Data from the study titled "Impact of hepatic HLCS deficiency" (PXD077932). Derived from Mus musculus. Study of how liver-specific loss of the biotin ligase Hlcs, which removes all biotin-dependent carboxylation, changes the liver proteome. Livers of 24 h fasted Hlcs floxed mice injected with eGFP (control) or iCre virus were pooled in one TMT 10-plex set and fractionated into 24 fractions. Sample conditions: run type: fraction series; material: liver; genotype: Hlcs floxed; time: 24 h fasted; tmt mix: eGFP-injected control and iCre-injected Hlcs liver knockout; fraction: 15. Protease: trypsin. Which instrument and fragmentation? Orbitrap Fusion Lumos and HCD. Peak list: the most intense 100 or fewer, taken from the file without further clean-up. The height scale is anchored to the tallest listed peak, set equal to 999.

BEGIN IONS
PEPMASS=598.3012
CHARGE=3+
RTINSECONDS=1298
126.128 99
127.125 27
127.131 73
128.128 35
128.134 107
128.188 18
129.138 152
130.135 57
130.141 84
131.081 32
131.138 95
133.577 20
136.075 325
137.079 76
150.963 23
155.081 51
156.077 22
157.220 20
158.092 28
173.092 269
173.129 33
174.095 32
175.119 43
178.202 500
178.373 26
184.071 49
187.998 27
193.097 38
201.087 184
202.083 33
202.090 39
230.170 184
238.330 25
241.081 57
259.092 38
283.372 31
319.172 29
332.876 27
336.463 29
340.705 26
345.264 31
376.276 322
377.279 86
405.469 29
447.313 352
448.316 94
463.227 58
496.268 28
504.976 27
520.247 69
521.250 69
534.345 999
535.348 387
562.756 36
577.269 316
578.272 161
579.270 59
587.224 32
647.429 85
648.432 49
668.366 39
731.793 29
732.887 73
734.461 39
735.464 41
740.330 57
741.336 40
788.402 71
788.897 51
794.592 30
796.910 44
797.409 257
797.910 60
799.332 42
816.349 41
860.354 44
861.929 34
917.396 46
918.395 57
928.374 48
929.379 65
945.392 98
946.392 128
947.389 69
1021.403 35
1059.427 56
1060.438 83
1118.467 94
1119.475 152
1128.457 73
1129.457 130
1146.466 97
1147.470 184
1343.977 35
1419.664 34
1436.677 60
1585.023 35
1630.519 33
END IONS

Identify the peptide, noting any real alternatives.
  AEEENRSENSLSAK(tmt) 0.99

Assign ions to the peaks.
376.276 = y1, 447.313 = y2, 534.345 = y3, 647.429 = y4, 734.461 = y5, 796.910 = y12^2, 201.087 = b2, 816.349 = b7, 945.392 = b8, 1059.427 = b9, 1146.466 = b10, 1128.457 = b10-H2O, 173.092 = a2, 917.396 = a8, 1118.467 = a10, 184.071 = internal-NS-H2O, 202.083 = internal-NS, 241.081 = internal-EE-H2O, 259.092 = internal-EE, 230.170 = cleaved tag, 126.128 = tag reporter, 127.125 = tag reporter, 127.131 = tag reporter, 128.128 = tag reporter, 128.134 = tag reporter, 129.138 = tag reporter, 130.135 = tag reporter, 130.141 = tag reporter, 131.138 = tag reporter, 174.095 = a2 13C, 202.090 = b2 13C, 377.279 = y1 13C, 448.316 = y2 13C, 535.348 = y3 13C, 648.432 = y4 13C

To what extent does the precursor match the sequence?
Calculated m/z: 598.3007; error: +0.9 ppm.

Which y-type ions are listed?
y1, y2, y3, y4, y5 and y12.